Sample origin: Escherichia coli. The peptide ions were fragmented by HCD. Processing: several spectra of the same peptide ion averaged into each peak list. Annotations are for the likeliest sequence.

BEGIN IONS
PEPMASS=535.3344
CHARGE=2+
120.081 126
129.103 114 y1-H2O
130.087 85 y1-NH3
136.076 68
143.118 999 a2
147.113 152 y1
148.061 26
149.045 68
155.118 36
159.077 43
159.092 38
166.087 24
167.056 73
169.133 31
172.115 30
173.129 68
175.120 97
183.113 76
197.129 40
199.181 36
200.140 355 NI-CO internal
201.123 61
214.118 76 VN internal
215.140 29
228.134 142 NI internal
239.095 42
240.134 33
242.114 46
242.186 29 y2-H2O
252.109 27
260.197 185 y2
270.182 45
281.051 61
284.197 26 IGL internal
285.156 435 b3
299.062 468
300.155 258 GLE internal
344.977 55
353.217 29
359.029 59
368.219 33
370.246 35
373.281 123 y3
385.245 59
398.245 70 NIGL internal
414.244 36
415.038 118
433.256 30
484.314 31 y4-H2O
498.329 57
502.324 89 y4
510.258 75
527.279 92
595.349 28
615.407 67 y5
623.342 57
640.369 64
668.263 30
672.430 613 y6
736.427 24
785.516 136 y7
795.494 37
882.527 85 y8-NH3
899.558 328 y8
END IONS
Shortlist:
  AVNIGLEILK: 0.99
Theoretical neutral mass: 1068.6543 Da; Bond coverage: 8 of 9; From protein: Transaldolase B (talB, P0A870); Position in protein: 78-87; Organism: Escherichia coli; Residues the ladder does not order: A1-V2